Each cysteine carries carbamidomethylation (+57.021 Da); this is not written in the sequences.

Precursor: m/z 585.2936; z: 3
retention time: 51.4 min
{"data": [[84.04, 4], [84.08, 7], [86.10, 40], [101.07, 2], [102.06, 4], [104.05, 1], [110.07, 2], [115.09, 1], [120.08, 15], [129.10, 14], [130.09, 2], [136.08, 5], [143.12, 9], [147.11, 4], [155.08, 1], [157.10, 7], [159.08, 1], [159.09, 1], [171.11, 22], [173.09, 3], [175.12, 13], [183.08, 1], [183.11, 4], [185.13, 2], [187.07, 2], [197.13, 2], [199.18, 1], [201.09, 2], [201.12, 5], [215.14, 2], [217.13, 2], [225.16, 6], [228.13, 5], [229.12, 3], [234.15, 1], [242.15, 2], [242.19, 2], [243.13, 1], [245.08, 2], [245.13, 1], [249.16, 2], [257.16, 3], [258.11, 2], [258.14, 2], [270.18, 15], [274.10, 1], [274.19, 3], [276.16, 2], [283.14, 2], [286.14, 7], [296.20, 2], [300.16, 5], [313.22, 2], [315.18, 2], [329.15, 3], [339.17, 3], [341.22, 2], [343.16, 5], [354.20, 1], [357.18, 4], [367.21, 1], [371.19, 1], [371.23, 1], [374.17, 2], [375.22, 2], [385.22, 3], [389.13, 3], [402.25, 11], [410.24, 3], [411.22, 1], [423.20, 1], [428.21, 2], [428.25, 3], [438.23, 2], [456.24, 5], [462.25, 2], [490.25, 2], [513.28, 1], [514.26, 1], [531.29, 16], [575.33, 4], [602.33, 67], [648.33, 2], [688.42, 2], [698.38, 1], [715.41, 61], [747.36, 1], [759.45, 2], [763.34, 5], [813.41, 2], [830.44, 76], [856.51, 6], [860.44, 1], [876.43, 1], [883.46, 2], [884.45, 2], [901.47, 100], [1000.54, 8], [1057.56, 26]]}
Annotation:
ion	m/z
y1	147.11
y2	276.16
y3	375.22
y4	490.25
y6	648.33
y7	763.34
y8	876.43
y14++	813.41
b4++	228.13
b5	602.33
y1-H2O	129.10
y1-NH3	130.09
y2-H2O	258.14
b4-NH3	438.23
a1	101.07
internal-DSA	274.10
internal-ADV	286.14
internal-PFE	374.17
internal-DSAD	389.13
imm(E-H2O)	84.04
imm(K-NH3)	84.08
imm(L/I)	86.10
imm(E)	102.06
imm(F)	120.08
Best candidate: QTKPFEFLDSADVEK [almost certain]
Modifications: none
Calculated mass: 1752.8570 Da
Precursor mass error: +1.1 ppm
Intensity explained: 28%
Source protein: Flagellar motor switch protein FliG (FUT82_13045, A0A0B7GRG0)
Location: 121-135
Neutral mass: 1752.859 Da
Probably mixed in: LGVADIAEQVR, charge 2, m/z 585.83; its peaks: b2 171.11, y1 175.12, b3 270.18, y2 274.19, b4 341.22, y3 402.25, b5 456.24, y4 531.29, y6 715.41, y7 830.44, y8 901.47, y9 1000.54, y10 1057.56

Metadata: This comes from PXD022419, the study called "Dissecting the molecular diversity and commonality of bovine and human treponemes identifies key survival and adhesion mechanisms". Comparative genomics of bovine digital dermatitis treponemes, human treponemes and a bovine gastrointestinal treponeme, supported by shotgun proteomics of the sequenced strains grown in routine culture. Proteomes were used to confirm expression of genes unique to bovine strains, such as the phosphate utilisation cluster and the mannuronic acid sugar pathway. The sample: organism: Treponema phagedenis; material: cell pellet. Proteolysis was carried out with trypsin. Tandem mass spectra were obtained on Q Exactive.